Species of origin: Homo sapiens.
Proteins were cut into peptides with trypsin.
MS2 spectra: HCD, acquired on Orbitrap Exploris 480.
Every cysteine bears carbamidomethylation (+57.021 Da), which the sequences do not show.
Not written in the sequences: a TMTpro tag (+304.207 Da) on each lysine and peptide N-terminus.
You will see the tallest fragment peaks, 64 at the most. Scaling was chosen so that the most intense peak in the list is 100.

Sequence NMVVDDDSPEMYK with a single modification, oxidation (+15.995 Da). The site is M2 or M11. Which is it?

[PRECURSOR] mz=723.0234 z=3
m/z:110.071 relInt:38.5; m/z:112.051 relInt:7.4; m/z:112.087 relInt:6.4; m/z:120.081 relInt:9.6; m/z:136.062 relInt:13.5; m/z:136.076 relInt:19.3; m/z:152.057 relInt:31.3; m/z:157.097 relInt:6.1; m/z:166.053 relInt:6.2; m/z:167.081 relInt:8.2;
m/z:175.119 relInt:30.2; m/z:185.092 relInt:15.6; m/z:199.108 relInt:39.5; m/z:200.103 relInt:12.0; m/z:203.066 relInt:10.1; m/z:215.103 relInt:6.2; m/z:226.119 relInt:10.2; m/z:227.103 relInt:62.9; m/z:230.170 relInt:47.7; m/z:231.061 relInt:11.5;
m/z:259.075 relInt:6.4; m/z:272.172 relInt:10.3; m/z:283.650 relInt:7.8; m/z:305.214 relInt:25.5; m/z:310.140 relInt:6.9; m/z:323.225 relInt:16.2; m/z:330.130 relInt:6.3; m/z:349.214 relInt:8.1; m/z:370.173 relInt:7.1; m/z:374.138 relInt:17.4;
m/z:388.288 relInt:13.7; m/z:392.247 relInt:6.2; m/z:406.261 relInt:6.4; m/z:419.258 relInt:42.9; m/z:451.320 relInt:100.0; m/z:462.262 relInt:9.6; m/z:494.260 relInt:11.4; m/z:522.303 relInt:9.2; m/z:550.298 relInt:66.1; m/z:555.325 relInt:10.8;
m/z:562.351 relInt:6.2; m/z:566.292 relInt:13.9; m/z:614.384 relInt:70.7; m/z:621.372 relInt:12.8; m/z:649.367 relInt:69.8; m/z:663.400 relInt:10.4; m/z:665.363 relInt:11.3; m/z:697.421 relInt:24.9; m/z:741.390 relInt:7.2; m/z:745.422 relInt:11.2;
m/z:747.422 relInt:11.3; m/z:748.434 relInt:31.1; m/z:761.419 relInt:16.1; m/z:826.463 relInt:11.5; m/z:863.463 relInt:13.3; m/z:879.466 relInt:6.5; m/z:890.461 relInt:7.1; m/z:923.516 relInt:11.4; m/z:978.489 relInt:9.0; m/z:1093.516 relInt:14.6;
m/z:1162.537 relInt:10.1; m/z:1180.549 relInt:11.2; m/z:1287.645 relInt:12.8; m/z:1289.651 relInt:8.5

The location is M11: NMVVDDDSPEM(ox)YK. Modification at M11 explains b2 at 550.298, b3 at 649.367 and b4 at 748.434; modification at M2 does not.

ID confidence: high
Assigned peaks:
ion	m/z
imm Y	136.076
internal SP-CO	157.097
internal SP-H2O	167.081
internal SP	185.092
internal PE-CO	199.108
internal DS	203.066
internal VD	215.103
internal PE	227.103
internal DD	231.061
tag ion	305.214
internal VDD	330.130
internal PEM(ox)	374.138
b1	419.258
y1	451.320
y5-CH4SO²⁺	462.262
y5²⁺	494.260
a2	522.303
b2	550.298
y2	614.384
a3	621.372
b3	649.367
y3-CH4SO	697.421
b4	748.434
y3	761.419
y4-CH4SO	826.463
b5	863.463
y4	890.461
y5-CH4SO	923.516
b6	978.489
b7	1093.516
b8-H2O	1162.537
b8	1180.549